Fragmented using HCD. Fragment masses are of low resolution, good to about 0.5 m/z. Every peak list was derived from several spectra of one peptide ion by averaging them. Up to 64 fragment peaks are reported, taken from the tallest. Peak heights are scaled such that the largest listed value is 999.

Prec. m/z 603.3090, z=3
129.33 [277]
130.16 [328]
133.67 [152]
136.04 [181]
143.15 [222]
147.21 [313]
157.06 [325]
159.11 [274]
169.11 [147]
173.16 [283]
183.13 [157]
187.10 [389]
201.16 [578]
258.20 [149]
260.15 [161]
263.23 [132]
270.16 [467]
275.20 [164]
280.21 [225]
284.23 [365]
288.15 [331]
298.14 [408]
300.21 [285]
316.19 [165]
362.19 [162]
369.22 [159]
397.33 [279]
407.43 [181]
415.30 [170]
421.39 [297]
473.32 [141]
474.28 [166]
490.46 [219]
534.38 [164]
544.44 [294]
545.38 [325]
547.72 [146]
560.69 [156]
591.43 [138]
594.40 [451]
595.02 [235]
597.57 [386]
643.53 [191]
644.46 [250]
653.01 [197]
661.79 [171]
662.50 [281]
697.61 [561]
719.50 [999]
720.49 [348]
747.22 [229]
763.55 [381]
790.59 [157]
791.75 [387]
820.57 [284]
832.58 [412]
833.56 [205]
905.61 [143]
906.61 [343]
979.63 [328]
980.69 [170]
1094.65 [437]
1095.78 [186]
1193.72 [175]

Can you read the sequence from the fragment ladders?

Precursor (3+) at m/z 603.3090: neutral mass 1806.905 Da.

y series, reading in from the C-terminus, initial value water plus a proton (19.018):
y1 147.21: +128.19 = K/Q
y2 284.23: +137.02 = H
y3 421.39: +137.16 = H
y4 534.38: +112.99 = L/I
y5 662.50: +128.12 = K/Q
y6 719.50: +57.00 = G
y7 832.58: +113.08 = L/I
y8 979.63: +147.05 = F
y9 1094.65: +115.02 = D
y10 1193.72: +99.07 = V
From the final y ion to the full peptide (MH+): 614.19 = a stretch of undetermined residues

The b series goes from the N-terminus, and its starting value is a proton (1.007):
b2 316.19: +315.18 = possibly E + W
b3 415.30: +99.11 = V

Across the two ladders, b 415.30 to the complement of y 1193.72: 199.90 = possibly A + E, or C + P, or L/I + S, or T + V

Partial sequence: <gap 315.18>V<gap 199.90>VDFLG(K/Q)LHH(K/Q). Mass does not tell L from I, so L stands for either.

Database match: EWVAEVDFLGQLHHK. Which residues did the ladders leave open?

315.18 Da is EW, whose residues add up to 315.122.
199.90 Da is AE, whose residues add up to 200.080.
Calculated mass 1806.905 Da; observed 1806.905 Da.

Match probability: 0.99
Ion assignments:
| m/z | ion |
|---|---|
| 130.16 | y1-NH3 |
| 147.21 | y1 |
| 159.11 | W immonium |
| 284.23 | y2 |
| 288.15 | a2 |
| 316.19 | b2 |
| 397.33 | b3-H2O |
| 415.30 | b3 |
| 421.39 | y3 |
| 490.46 | y8++ |
| 534.38 | y4 |
| 545.38 | b9++ |
| 560.69 | y14+++ |
| 644.46 | y5-H2O |
| 653.01 | y11-H2O++ |
| 661.79 | y11++ |
| 662.50 | y5 |
| 697.61 | y12++ |
| 719.50 | y6 |
| 720.49 | y6 iso1 |
| 747.22 | y13++ |
| 832.58 | y7 |
| 833.56 | y7 iso1 |
| 979.63 | y8 |
| 980.69 | y8 iso1 |
| 1094.65 | y9 |
| 1095.78 | y9 iso1 |
| 1193.72 | y10 |